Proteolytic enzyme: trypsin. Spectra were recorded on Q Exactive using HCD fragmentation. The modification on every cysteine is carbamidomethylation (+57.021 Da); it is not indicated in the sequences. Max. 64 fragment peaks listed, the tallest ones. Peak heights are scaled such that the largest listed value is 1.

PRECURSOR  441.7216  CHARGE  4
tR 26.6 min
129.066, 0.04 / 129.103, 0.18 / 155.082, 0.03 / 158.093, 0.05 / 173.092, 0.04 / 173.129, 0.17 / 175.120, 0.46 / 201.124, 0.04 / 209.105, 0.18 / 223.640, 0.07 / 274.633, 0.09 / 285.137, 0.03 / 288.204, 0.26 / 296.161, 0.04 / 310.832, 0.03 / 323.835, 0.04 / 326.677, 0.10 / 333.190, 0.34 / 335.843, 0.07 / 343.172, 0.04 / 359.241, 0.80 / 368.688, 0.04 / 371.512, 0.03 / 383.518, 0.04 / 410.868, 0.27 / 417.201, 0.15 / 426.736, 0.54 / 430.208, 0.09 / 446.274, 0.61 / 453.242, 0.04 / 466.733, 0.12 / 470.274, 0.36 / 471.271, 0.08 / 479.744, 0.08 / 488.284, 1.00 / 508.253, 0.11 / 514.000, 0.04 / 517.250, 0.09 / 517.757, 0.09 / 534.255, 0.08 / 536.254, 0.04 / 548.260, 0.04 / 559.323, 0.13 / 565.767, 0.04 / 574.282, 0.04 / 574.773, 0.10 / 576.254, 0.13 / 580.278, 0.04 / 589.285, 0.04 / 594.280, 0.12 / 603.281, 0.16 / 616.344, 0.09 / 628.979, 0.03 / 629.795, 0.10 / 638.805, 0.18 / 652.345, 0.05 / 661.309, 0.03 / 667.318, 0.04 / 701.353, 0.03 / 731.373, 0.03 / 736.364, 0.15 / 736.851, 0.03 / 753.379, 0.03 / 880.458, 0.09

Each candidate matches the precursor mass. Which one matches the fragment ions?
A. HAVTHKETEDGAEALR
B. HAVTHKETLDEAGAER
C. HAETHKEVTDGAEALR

C, which is HAETHKEVTDGAEALR.

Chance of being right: 0.99
Peaks accounted for: 129.066 [internal-GA], 158.093 [y1-NH3], 173.129 [internal-VT-CO], 175.120 [y1], 201.124 [internal-VT], 209.105 [b2], 288.204 [y2], 359.241 [y3], 383.518 [b10+++], 417.201 [b7++], 466.733 [b8++], 470.274 [y4-H2O], 488.284 [y4], 508.253 [b9-H2O++], 548.260 [a5], 559.323 [y5], 565.767 [b10-H2O++], 574.773 [b10++], 576.254 [b5], 594.280 [b11-H2O++], 603.281 [b11++], 616.344 [y6], 629.795 [b12-H2O++], 638.805 [b12++], 731.373 [y7]